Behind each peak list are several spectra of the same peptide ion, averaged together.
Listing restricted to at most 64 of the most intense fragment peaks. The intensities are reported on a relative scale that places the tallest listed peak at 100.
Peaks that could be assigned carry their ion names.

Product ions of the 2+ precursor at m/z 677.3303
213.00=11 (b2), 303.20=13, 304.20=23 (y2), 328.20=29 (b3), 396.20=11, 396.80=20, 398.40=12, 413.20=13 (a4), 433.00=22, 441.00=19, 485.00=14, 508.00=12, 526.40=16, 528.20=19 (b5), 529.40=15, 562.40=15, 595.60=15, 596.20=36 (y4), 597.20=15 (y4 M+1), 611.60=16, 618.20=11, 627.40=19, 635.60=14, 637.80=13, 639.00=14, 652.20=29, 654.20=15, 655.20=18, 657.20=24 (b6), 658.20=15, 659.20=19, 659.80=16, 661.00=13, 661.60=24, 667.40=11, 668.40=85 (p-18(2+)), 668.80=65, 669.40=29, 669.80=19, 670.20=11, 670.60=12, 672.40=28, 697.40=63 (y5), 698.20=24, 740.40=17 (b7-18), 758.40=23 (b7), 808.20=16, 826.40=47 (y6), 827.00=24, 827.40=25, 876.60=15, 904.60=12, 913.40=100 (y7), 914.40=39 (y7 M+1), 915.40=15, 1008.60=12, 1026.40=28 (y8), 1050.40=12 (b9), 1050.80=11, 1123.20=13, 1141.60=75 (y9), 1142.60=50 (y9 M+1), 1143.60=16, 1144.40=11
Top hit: IVDLSETYEER
Assignment confidence: 0.99
Modifications: none | Calculated monoisotopic mass: 1352.6460 Da | Matched intensity: 47%

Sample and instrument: Species of origin: Danio rerio. Tandem mass spectra were obtained by CID. Low-resolution MS/MS; allow 0.5 m/z on fragment masses.